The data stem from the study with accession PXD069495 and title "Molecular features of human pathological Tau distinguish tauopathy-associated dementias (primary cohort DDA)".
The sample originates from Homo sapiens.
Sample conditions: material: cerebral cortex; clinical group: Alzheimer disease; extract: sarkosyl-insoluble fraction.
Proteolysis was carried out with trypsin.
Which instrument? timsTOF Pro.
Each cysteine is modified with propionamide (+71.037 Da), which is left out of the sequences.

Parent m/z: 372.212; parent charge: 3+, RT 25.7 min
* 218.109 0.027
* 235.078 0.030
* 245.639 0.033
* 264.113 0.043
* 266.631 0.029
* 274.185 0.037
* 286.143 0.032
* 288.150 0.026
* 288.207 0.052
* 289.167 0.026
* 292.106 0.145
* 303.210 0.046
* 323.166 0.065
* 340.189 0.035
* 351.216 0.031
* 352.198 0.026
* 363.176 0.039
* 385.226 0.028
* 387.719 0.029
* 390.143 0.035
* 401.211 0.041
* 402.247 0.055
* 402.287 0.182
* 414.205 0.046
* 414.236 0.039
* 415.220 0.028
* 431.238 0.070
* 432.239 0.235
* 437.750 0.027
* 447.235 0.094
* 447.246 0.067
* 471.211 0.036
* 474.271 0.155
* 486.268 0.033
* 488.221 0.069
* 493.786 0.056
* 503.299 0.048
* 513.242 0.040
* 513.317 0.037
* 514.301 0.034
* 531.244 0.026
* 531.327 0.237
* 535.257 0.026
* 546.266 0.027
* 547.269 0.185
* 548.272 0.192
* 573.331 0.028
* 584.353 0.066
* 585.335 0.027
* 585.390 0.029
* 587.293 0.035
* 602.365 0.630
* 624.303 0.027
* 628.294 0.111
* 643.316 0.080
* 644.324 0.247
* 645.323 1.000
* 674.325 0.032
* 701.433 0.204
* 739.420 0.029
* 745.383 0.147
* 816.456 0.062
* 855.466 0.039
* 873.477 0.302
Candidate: AGLGDVAEVRK, 0.99
Modified residues: none | Molecular formula: C47H83N15O16 | Explained intensity: 33% | Termini: one end was not made by the enzyme | Residues whose order the peaks leave open: A1-G2, R10-K11
Labelled peaks:
  602.365 y5+
  873.477 y8+
  531.327 y4+
  701.433 y6+
  402.287 y3+
  584.353 y5-H2O+
  816.456 y7+
  493.786 y9++
  303.210 y2+
  414.205 b5+
  855.466 y8-H2O+
  513.317 y4-H2O+
  514.301 y4-NH3+
  351.216 y6++
  585.335 y5-NH3+